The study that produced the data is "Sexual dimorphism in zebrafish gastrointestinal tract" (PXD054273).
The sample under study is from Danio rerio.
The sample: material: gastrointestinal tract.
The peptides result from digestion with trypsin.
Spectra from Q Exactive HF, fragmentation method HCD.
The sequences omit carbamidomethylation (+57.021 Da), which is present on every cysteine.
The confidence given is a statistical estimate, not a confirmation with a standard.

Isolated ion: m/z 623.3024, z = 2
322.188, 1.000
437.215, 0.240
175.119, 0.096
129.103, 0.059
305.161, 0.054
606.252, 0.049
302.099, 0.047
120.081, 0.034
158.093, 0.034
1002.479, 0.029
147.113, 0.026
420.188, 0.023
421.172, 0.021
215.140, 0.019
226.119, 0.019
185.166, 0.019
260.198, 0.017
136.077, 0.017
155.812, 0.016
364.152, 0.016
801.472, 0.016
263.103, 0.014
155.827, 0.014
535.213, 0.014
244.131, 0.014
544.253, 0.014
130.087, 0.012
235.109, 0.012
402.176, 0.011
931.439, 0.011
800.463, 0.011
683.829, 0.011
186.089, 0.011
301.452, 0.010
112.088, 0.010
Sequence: DKAEYSYELK (90%)
Modifications: none
Mass error: -1.8 ppm
Matched intensity: 11%
Bond coverage: 4 of 9
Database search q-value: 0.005
Protein: protein-tyrosine-phosphatase (LOC569071, A0A8M3ANF4)
Taxon: Danio rerio
Measured neutral mass: 1244.590 Da
Peak annotations: y1 147.113, y2 260.198, y7 931.439, y8 1002.479, b2 244.131, y1-H2O 129.103, y1-NH3 130.087, b2-H2O 226.119, b7-H2O 2+ 420.188, imm Y 136.077